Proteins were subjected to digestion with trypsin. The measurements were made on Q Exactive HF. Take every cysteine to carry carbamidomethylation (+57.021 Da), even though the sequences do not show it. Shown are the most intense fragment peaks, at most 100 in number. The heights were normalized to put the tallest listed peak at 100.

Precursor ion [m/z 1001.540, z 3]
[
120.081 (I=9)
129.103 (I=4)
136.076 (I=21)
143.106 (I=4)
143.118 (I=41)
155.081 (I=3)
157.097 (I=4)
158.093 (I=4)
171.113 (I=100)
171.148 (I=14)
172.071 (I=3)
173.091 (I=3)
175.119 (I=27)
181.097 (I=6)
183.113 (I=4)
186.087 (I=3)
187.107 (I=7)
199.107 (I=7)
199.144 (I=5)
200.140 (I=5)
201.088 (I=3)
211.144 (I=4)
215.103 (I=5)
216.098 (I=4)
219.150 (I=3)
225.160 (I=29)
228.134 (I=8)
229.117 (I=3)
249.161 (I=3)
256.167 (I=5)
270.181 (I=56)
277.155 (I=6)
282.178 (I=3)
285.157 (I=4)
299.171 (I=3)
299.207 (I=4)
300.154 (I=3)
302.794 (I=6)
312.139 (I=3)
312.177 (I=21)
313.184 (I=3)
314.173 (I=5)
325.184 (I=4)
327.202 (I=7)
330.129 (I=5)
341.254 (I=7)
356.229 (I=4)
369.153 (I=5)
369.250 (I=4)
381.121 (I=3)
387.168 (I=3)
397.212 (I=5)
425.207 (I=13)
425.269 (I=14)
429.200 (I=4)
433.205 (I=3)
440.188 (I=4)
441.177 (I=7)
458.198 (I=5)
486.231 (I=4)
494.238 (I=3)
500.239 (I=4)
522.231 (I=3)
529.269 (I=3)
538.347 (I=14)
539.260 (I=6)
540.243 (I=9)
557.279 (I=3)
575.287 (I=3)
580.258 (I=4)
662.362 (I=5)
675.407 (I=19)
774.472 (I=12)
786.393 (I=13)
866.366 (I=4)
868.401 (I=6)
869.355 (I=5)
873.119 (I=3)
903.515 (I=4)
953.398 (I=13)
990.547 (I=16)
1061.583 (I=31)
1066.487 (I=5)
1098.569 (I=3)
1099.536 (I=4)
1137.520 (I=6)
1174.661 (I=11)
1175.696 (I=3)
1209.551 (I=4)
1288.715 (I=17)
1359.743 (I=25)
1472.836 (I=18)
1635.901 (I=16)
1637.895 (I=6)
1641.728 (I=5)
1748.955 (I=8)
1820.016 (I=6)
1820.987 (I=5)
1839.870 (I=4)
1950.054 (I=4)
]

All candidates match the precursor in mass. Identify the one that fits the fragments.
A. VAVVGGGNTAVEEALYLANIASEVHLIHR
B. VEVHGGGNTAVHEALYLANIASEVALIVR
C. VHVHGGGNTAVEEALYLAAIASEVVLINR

Option A. Compare the matched b and y ions: 19 for A, 2 for B and 1 for C.

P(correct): 99%
Explained peaks:
129.103 internal-VG-CO
136.076 Imm-Y
143.118 a2
155.081 internal-TA-H2O
157.097 internal-VG
158.093 y1-NH3
171.113 b2
171.148 internal-VV-CO
172.071 internal-GN
173.091 internal-TA
175.119 y1
186.087 internal-AN
199.144 internal-VV
200.140 internal-NI-CO
201.088 internal-EA
216.098 internal-NT
228.134 internal-NI
229.117 internal-VE
249.161 internal-LY-CO
256.167 internal-VVG
270.181 b3
277.155 internal-LY
299.171 internal-LAN
300.154 internal-AVE
312.177 y2
313.184 internal-VVGG
314.173 internal-EAL
327.202 internal-AVVG
330.129 internal-EEA
341.254 a4
369.250 b4
425.269 y3
429.200 internal-AVEE
538.347 y4
675.407 y5
774.472 y6
903.515 y7
990.547 y8
1061.583 y9
1174.661 y10
1288.715 y11
1359.743 y12
1472.836 y13
1635.901 y14
1748.955 y15
1820.016 y16